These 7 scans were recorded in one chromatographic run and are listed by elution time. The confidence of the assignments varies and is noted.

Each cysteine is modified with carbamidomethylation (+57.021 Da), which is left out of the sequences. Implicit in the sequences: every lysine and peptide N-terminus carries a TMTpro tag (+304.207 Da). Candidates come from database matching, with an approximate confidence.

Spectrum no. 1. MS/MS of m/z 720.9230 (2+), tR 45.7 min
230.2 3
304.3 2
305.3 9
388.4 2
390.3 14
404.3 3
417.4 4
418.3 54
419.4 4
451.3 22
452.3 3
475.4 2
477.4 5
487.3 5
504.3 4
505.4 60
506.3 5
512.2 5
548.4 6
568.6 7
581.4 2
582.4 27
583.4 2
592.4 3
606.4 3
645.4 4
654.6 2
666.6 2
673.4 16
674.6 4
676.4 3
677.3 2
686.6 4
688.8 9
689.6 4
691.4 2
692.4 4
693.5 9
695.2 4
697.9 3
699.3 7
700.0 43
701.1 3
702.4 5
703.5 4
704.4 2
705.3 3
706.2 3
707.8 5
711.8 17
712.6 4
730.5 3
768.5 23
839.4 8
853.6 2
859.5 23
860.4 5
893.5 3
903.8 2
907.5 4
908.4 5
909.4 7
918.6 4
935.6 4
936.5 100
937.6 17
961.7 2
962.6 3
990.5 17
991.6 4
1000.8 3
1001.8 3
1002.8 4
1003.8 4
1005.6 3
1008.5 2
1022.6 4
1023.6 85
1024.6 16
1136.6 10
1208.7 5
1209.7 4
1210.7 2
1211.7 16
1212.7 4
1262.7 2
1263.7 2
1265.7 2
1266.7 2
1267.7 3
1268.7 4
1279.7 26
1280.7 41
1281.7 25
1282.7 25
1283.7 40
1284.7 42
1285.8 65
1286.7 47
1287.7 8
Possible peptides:
1. LSPAGEMK [0.99]
Formula: C51[13C]14H111N11[15N]4O18S
Theoretical neutral mass: 1439.8303 Da
Precursor error: +0.8 ppm
Intensity explained: 49%
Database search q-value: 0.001
Protein: Bcl-2-like protein 13 (BCL2L13, Q9BXK5)
Residues the ladder does not order: none
Fragment annotation: {"451.3": "y1", "582.4": "y2", "768.5": "y4", "839.4": "y5", "936.5": "y6", "1023.6": "y7", "418.3": "b1", "505.4": "b2", "673.4": "b4", "730.5": "b5", "859.5": "b6", "990.5": "b7", "693.5": "y3-H2O", "918.6": "y6-H2O", "1005.6": "y7-H2O", "487.3": "b2-H2O", "390.3": "a1", "477.4": "a2", "645.4": "a4", "702.4": "a5", "962.6": "a7", "711.8": "precursor-H2O 2+", "419.4": "b1 isotope", "452.3": "y1 isotope", "506.3": "b2 isotope", "583.4": "y2 isotope", "674.6": "b4 isotope", "860.4": "b6 isotope", "937.6": "y6 isotope", "991.6": "b7 isotope", "1024.6": "y7 isotope"}

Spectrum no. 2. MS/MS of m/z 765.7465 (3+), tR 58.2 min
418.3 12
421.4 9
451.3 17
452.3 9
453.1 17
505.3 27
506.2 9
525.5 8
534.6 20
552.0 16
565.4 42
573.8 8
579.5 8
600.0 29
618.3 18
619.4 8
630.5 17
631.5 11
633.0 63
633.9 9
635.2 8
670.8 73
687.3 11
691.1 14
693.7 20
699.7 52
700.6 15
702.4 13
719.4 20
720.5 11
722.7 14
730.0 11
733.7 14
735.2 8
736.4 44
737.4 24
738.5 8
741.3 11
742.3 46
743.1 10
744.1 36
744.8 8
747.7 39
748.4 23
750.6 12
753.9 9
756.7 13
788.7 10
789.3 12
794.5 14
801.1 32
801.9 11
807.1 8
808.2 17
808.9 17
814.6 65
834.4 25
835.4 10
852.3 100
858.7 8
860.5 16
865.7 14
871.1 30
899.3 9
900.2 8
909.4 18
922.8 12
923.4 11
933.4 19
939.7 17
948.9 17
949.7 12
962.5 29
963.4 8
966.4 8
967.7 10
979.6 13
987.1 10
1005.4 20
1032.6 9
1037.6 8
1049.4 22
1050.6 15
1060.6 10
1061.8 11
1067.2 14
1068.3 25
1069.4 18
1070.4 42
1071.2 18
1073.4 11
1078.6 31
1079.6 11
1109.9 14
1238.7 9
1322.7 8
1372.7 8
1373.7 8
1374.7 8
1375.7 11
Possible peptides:
1. LWDSGSSVGEITGHNK [0.70]
Fragment annotation: {"451.3": "y1", "565.4": "y2", "702.4": "y3", "860.5": "y5", "939.7": "y15 2+", "418.3": "b1", "719.4": "b3", "1037.6": "b7", "1322.7": "b10", "720.5": "b3 isotope"}

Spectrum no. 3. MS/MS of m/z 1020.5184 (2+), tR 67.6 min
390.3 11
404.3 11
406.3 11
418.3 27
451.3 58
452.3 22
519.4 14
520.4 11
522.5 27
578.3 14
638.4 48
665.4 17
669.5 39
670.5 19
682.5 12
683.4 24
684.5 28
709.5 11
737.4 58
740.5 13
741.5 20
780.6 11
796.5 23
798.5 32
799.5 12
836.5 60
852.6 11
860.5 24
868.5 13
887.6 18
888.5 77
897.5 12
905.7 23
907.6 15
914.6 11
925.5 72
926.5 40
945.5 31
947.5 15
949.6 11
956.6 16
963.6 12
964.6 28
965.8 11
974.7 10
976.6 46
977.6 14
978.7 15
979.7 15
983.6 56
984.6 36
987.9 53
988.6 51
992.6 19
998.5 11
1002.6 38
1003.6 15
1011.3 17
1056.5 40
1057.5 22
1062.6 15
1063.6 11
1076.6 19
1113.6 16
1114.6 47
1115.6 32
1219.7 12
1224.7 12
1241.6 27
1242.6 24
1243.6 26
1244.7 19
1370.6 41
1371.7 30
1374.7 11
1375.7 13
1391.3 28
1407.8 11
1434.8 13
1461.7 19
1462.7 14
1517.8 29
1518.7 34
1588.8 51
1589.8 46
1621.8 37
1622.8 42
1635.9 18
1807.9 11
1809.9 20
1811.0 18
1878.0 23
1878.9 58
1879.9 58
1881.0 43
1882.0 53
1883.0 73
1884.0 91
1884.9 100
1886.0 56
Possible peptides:
1. LCSMEMGQEFAK with an M+1 precursor [0.99]
Formula: C75[13C]14H145N17[15N]4O26S3
Theoretical neutral mass: 2038.0183 Da
Intensity explained: 39%
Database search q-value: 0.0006
Protein: Isoform 4 of Calcium-dependent secretion activator 1 (CADPS, Q9ULU8-4)
Residues the ladder does not order: none
Fragment annotation: {"451.3": "y1", "522.5": "y2", "669.5": "y3", "798.5": "y4", "983.6": "y6", "1114.6": "y7", "1243.6": "y8", "1374.7": "y9", "1461.7": "y10", "1621.8": "y11", "418.3": "b1", "578.3": "b2", "665.4": "b3", "796.5": "b4", "925.5": "b5", "1056.5": "b6", "1113.6": "b7", "1241.6": "b8", "1370.6": "b9", "1517.8": "b10", "1588.8": "b11", "390.3": "a1", "897.5": "a5", "1011.3": "precursor-H2O 2+", "452.3": "y1 isotope", "670.5": "y3 isotope", "799.5": "y4 isotope", "984.6": "y6 isotope", "1057.5": "b6 isotope", "1115.6": "y7 isotope", "1242.6": "b8 isotope", "1244.7": "y8 isotope", "1371.7": "b9 isotope", "1462.7": "y10 isotope", "1518.7": "b10 isotope", "1589.8": "b11 isotope", "1622.8": "y11 isotope"}

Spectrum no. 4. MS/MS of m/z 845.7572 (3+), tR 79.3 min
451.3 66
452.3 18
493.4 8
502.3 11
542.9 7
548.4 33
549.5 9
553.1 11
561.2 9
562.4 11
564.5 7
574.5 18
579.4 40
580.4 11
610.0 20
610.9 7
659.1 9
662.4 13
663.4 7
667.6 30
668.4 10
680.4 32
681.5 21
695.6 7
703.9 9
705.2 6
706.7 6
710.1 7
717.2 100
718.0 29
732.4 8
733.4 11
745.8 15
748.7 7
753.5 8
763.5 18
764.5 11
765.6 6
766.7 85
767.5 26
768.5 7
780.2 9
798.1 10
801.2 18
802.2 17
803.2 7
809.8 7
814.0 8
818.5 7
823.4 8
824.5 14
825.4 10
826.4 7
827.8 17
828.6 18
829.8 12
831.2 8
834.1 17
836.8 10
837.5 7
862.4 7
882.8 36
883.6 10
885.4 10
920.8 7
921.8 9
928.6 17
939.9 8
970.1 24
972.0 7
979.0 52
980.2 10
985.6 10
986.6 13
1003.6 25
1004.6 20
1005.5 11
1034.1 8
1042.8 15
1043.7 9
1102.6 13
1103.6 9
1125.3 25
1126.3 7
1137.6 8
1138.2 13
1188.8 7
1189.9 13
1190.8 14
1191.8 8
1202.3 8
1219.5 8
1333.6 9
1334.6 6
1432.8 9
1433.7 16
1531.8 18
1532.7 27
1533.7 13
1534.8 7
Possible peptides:
1. TMGYQDFADVVCYTQK with an M+1 precursor [0.80]
2. TMGYQ(+0.98)DFADVVCYTQK [0.15]
The extra dalton could be deamidation or an isotope peak.
Protein: Complement factor I (CFI, P05156)
Fragment annotation, taking the likeliest candidate: {"451.3": "y1", "579.4": "y2", "680.4": "y3", "1003.6": "y5", "502.3": "y5 2+", "1102.6": "y6", "659.1": "y8 2+", "885.4": "b5", "610.0": "b8 2+", "1333.6": "b9", "667.6": "b9 2+", "1432.8": "b10", "717.2": "b10 2+", "1531.8": "b11", "766.7": "b11 2+", "1042.8": "b15 2+", "562.4": "y2-NH3", "986.6": "y5-NH3", "837.5": "b12-H2O 2+", "452.3": "y1 isotope", "580.4": "y2 isotope", "1103.6": "y6 isotope", "1334.6": "b9 isotope"}

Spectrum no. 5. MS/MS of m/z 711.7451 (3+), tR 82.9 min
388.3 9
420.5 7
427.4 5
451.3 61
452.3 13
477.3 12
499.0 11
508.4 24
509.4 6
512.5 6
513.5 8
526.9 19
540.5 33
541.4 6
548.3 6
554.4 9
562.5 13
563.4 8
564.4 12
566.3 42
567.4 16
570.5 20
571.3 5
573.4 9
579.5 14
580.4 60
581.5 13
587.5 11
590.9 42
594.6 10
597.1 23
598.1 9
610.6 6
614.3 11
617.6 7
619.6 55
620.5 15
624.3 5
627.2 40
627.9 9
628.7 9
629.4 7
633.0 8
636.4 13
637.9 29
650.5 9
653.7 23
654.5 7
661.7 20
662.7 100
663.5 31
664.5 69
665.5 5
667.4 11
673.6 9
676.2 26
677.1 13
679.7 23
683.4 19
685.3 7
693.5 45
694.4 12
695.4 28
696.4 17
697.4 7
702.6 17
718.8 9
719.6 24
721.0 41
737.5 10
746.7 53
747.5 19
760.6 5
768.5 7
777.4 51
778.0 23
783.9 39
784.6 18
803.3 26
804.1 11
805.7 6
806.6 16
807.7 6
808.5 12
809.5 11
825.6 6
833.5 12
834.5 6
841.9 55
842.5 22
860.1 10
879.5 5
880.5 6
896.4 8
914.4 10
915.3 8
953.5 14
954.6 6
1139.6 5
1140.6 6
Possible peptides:
1. N(+0.98)GHPEIVQFLLEK [0.98]
Formula: C86[13C]14H159N19[15N]4O27
Theoretical neutral mass: 2132.2127 Da
Precursor error: +0.4 ppm
Intensity explained: 30%
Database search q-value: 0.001
Protein: NAD-capped RNA hydrolase NUDT12 (NUDT12, Q9BQG2)
Residues the ladder does not order: N1-H3, P4-V7, Q8-F9
Fragment annotation: {"451.3": "y1", "580.4": "y2", "693.5": "y3", "806.6": "y4", "760.6": "y10 2+", "614.3": "b3", "526.9": "b7 2+", "664.5": "b9 2+", "721.0": "b10 2+", "777.4": "b11 2+", "841.9": "b12 2+", "477.3": "b2 or b6 2+", "590.9": "y7 2+ or b8 2+", "953.5": "y5 or b6", "452.3": "y1 isotope", "581.5": "y2 isotope", "694.4": "y3 isotope", "807.7": "y4 isotope"}

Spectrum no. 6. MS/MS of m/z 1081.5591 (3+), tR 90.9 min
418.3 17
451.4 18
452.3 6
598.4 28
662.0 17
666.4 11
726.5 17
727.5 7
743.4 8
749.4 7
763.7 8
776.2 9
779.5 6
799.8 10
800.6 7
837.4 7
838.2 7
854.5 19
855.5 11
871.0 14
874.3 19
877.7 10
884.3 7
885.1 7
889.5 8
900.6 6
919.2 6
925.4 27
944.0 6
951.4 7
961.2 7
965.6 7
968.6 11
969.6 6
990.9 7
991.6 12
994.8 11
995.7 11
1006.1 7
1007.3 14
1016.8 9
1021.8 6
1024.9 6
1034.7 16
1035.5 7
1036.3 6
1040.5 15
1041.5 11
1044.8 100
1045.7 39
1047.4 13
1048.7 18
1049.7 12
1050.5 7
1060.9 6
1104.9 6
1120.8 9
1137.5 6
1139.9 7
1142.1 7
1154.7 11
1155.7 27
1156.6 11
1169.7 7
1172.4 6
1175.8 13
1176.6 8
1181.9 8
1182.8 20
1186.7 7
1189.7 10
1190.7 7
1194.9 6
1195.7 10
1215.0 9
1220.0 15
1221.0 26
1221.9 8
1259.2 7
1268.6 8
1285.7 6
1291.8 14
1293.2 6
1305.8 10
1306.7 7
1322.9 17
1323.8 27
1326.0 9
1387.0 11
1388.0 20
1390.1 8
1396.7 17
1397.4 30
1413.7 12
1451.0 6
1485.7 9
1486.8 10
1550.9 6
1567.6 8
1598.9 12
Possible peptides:
1. LPSTGEGTQFYLFENVDN(+0.98)AQQFK [0.90]
Formula: C135[13C]14H222N30[15N]4O46
Theoretical neutral mass: 3241.6429 Da
Precursor error: +3.9 ppm
Intensity explained: 39%
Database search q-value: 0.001
Protein: Heme oxygenase 2 (HMOX2, P30519)
Residues the ladder does not order: P2-E6, G7-Q9, E14-V16
Fragment annotation: {"451.4": "y1", "598.4": "y2", "726.5": "y3", "854.5": "y4", "925.4": "y5", "1040.5": "y6", "1155.7": "y7", "749.4": "y10 2+", "961.2": "y13 2+", "1034.7": "y14 2+", "1413.7": "y22 2+", "418.3": "b1", "889.5": "b6", "1175.8": "b9", "1485.7": "b11", "743.4": "b11 2+", "1598.9": "b12", "799.8": "b12 2+", "1044.8": "b16 2+", "1259.2": "b20 2+", "1396.7": "b22 2+", "837.4": "y4-NH3", "452.3": "y1 isotope", "727.5": "y3 isotope", "855.5": "y4 isotope", "1041.5": "y6 isotope", "1156.6": "y7 isotope", "1176.6": "b9 isotope", "1486.8": "b11 isotope"}

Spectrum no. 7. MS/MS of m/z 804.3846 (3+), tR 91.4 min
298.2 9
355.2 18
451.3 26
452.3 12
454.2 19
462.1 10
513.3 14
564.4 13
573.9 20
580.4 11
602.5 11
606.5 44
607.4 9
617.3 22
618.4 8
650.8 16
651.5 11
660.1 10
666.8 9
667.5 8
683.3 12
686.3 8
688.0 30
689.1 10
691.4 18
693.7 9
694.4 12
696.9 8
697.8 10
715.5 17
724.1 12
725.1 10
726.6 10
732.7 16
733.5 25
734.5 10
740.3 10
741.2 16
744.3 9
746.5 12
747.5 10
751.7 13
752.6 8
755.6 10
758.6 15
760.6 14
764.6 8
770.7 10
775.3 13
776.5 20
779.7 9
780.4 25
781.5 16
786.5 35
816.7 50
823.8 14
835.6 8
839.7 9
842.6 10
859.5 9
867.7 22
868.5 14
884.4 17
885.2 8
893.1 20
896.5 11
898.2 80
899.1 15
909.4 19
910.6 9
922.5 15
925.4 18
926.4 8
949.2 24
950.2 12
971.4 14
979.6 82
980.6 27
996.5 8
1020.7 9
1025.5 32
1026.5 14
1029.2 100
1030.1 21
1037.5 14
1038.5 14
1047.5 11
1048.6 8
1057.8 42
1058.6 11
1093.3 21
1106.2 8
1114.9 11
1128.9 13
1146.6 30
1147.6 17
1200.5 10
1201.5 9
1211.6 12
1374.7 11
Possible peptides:
1. SPLMYEWYQEYYVGAAH [0.90]
Formula: C108[13C]7H156N22[15N]2O31S
Theoretical neutral mass: 2410.1265 Da
Precursor error: +2.3 ppm
Intensity explained: 45%
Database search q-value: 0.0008
Protein: Glutathione S-transferase LANCL1 (LANCL1, O43813)
Residues the ladder does not order: S1-L3, A16-H17
Fragment annotation: {"298.2": "y3", "355.2": "y4", "454.2": "y5", "617.3": "y6", "780.4": "y7", "909.4": "y8", "1037.5": "y9", "1200.5": "y10", "758.6": "y12 2+", "602.5": "b3", "733.5": "b4", "896.5": "b5", "1025.5": "b6", "1211.6": "b7", "606.5": "b7 2+", "1374.7": "b8", "688.0": "b8 2+", "816.7": "b10 2+", "898.2": "b11 2+", "979.6": "b12 2+", "1029.2": "b13 2+", "1057.8": "b14 2+", "1093.3": "b15 2+", "618.4": "y6 isotope", "734.5": "b4 isotope", "781.5": "y7 isotope", "910.6": "y8 isotope", "1026.5": "b6 isotope", "1201.5": "y10 isotope"}

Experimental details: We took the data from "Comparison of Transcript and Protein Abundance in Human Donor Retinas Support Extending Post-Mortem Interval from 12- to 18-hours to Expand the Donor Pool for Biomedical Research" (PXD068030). Sampled organism(s): Homo sapiens. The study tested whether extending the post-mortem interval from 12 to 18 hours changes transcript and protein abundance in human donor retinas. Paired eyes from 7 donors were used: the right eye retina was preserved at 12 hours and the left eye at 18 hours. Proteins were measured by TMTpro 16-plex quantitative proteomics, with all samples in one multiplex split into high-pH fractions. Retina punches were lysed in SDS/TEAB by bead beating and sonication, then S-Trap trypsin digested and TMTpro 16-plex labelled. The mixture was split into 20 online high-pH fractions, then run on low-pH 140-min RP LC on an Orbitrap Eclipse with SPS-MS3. Digested with trypsin. Spectra were recorded on Orbitrap Eclipse using CID fragmentation. Fragment masses are of low resolution, good to about 0.5 m/z.